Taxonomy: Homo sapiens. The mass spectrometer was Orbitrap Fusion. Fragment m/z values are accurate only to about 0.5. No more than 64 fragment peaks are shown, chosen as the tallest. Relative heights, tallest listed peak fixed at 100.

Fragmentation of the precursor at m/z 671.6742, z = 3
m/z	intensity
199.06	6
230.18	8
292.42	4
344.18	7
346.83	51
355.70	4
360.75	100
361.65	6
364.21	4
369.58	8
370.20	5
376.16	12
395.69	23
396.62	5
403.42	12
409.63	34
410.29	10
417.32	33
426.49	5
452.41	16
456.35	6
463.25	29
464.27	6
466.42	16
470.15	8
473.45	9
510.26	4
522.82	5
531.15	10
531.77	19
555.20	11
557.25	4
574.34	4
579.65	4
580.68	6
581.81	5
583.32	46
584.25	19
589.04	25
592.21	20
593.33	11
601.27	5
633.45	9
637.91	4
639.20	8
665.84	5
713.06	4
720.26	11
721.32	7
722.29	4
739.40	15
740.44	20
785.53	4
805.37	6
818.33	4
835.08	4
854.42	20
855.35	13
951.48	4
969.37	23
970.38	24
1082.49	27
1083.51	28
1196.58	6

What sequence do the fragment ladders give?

The precursor m/z of 671.6742 at charge 3+ translates to a neutral mass of 2012.001 Da.

y series, read from the C-terminus, beginning at water plus a proton (19.018):
y1 376.16: +357.14 = K(+229.16)
y2 463.25: +87.09 = S
y3 592.21: +128.96 = E
y4 739.40: +147.19 = F
y5 854.42: +115.02 = D
y6 969.37: +114.95 = D
y7 1082.49: +113.12 = L/I
Spacing between the final y ion and MH+: 930.52 = unidentified residues

b ions in order from the N-terminus, measured from a proton (1.007):
b1 344.18: +343.17 = N with the terminal +229.16
b? 818.33: +474.15 = unidentified residues

The complement of y 1082.49 lies 113.20 from b 818.33: L/I

These steps get as far as [+229.1629]-N[474.15]LLDDFESK[+229.1629], leaving the gaps open. Each L may be isoleucine.

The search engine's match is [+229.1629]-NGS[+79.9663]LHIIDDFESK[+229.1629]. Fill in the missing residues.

474.15: GS[+79.9663]LH, 474.163 by calculation
The whole peptide comes to 2012.002 Da, against 2012.001 measured.

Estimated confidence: confident
Explained peaks: 360.75 = b5-H3PO4 2+; 583.32 = b4-H3PO4; 409.63 = b5 2+; 417.32 = b6-H3PO4 2+; 463.25 = y2; 1082.49 = y7; 589.04 = b9-H3PO4 2+; 969.37 = y6; 854.42 = y5; 592.21 = y3; 531.77 = b8-H3PO4 2+; 584.25 = b4-H3PO4 iso1; 466.42 = b6 2+; 739.40 = y4; 855.35 = y5 iso1; 376.16 = y1; 720.26 = b5-H3PO4; 470.15 = b3-H3PO4; 344.18 = b1; 464.27 = y2 iso1; 522.82 = b7 2+; 370.20 = y4 2+; 637.91 = b9 2+; 951.48 = y6-H2O; 818.33 = b5; 574.34 = y3-H2O